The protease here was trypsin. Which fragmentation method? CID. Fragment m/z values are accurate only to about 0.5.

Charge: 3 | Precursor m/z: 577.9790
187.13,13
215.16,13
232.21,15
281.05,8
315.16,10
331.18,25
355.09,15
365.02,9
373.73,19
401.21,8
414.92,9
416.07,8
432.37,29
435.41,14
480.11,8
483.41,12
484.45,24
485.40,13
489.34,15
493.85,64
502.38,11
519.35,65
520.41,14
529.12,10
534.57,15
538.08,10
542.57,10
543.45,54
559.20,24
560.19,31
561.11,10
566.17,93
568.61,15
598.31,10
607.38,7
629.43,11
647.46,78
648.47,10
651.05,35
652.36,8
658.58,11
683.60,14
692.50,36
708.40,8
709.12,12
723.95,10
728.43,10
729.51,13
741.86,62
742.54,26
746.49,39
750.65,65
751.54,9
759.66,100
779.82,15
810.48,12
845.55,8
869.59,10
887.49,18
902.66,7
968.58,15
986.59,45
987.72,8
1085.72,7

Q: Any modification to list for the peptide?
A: No modifications to list.

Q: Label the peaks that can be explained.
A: [(759.66, "y16^2"), (647.46, "y6"), (519.35, "y5"), (750.65, "y16-H2O^2 or b16^2"), (493.85, "b11^2"), (543.45, "b12^2"), (986.59, "b11"), (746.49, "y7"), (692.50, "b15-H2O^2"), (651.05, "b14^2"), (432.37, "y4"), (331.18, "y3"), (559.20, "b6"), (373.73, "y7^2"), (887.49, "b10"), (232.21, "y2"), (534.57, "b12-H2O^2"), (968.58, "b11-H2O"), (520.41, "y5 M+1"), (435.41, "b10-H2O^2"), (215.16, "b2"), (729.51, "b8"), (187.13, "a2"), (502.38, "y10^2 or y5-NH3"), (648.47, "y6 M+1"), (538.08, "y11^2"), (723.95, "y15^2"), (728.43, "y7-H2O"), (987.72, "b11 M+1"), (401.21, "b4"), (845.55, "y8"), (1085.72, "b12"), (607.38, "b13^2"), (902.66, "y9")]

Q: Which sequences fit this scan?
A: TLADGTVATGVVQSTVGR (confidence 99%)

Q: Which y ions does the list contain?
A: y2, y3, y4, y5, y6, y7, y8, y9, y11, y15 and y16.

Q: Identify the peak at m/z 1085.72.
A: That peak, m/z 1085.72, is b12: the first 12 residues (TLADGTVATGVV), charge 1+.

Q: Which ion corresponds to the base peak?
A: m/z 759.66 represents y16^2, namely the last 16 residues (ADGTVATGVVQSTVGR), charge 2+.

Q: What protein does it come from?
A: DNA-directed RNA polymerase subunit beta' (rpoC, A0A1M5ZRN0, Butyrivibrio fibrisolvens), residues 566 to 583.